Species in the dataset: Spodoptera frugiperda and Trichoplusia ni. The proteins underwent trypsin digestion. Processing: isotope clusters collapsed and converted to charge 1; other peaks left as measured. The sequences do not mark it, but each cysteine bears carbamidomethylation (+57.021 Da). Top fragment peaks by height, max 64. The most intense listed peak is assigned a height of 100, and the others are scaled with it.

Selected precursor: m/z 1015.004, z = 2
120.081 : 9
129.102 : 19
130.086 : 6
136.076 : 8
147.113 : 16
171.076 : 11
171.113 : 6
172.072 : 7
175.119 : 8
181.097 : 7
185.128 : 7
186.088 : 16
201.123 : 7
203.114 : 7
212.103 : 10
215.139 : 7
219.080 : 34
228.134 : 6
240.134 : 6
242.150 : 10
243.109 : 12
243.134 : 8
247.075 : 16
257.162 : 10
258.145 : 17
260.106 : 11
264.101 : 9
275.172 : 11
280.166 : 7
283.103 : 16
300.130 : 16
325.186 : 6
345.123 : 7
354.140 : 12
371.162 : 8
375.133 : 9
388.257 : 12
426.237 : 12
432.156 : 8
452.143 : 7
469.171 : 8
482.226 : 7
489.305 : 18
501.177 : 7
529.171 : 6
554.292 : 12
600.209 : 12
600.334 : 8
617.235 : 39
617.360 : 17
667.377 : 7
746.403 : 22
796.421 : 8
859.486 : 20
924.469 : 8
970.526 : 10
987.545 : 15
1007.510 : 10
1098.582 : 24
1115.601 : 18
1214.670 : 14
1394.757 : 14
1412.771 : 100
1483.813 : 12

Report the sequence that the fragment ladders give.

The 2+ precursor ion, m/z 1015.004, has neutral mass 2027.993 Da.

y ions, from the C-terminus, starting at water plus a proton (19.018):
y1 147.113: +128.095 = K
y2 275.172: +128.059 = Q
y3 388.257: +113.085 = L/I
y4 489.305: +101.048 = T
y5 617.360: +128.055 = Q
y6 746.403: +129.043 = E
y7 859.486: +113.083 = L/I
y8 987.545: +128.059 = Q
y9 1115.601: +128.056 = Q
y10 1214.670: +99.069 = V
y12 1412.771: +198.101 = a gap consistent with P + T
y13 1483.813: +71.042 = A
MH+ - last y ion: 545.19 = an unread stretch

b series, N-terminal end first, starting from the mass of a proton (1.007):
b2 247.075: +246.068 = a gap consistent with D + M
b3 375.133: +128.058 = Q
b4 432.156: +57.023 = G
b6 617.235: +185.079 = a gap consistent with A + N, or G + Q

b 432.156 plus y 1483.813 differs from the neutral mass plus two protons by 114.04 = N

These steps get as far as [gap 246.068]QGNA[gap 198.101]VQQLEQTLQK, leaving the gaps open. Read L as L or I.

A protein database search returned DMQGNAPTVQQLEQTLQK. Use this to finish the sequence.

246.068 = DM (calculated 246.067)
198.101 = PT (calculated 198.100)
The peptide's calculated mass is 2027.995 Da.

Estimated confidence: 99%
Interpreted peaks:
129.102 → y1-H2O
130.086 → y1-NH3
147.113 → y1
172.072 → int GN
186.088 → int QG
201.123 → int TV
215.139 → int TL
219.080 → a2
228.134 → int VQ
242.150 → int QL
243.109 → int GNA
243.134 → int LE
247.075 → b2
257.162 → y2-H2O
258.145 → y2-NH3
260.106 → int MQ
275.172 → y2
300.130 → int QGN
375.133 → b3
388.257 → y3
426.237 → int PTVQ
432.156 → b4
489.305 → y4
529.171 → b5-NH3
554.292 → int PTVQQ
600.209 → b6-NH3
600.334 → y5-NH3
617.235 → b6
617.360 → y5
667.377 → int PTVQQL
746.403 → y6
859.486 → y7
970.526 → y8-NH3
987.545 → y8
1098.582 → y9-NH3
1115.601 → y9
1214.670 → y10
1394.757 → y12-H2O
1412.771 → y12
1483.813 → y13